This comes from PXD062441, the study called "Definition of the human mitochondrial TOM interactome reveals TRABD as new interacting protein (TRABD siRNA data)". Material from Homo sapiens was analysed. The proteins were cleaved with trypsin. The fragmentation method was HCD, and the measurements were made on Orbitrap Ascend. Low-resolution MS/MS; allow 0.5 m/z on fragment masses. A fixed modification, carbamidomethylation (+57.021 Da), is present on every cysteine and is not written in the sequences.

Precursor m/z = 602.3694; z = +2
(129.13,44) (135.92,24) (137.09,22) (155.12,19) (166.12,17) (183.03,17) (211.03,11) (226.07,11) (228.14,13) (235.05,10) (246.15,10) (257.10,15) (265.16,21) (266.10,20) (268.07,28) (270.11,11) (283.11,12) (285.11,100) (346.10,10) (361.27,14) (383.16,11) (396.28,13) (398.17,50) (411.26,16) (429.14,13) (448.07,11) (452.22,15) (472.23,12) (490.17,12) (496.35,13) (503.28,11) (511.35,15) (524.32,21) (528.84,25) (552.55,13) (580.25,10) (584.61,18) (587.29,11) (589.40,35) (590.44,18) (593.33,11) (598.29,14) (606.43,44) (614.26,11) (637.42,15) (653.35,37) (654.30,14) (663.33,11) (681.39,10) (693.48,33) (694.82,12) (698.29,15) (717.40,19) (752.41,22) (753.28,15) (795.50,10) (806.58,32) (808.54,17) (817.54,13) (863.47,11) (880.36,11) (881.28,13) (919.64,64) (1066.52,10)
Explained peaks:
m/z 155.12: y1
m/z 257.10: a2
m/z 265.16: y2-H2O
m/z 283.11: y2
m/z 285.11: b2
m/z 396.28: y3
m/z 398.17: b3
m/z 511.35: b4
m/z 528.84: y9(2+)
m/z 589.40: y5-NH3
m/z 590.44: y5-NH3 M+1
m/z 593.33: precursor-H2O(2+)
m/z 598.29: b5
m/z 606.43: y5
m/z 693.48: y6
m/z 806.58: y7
m/z 808.54: b7
m/z 919.64: y8
Candidate sequences:
1. FHLISPLIQK(+8) (prob. 99%)
Modifications: a heavy SILAC label on K10
Bonds covered: 8 of 9
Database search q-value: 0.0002
Source protein: Nardilysin (NRDC, O43847)
Species: Homo sapiens
Measured neutral mass: 1202.724 Da
Order taken from the database: P6-L7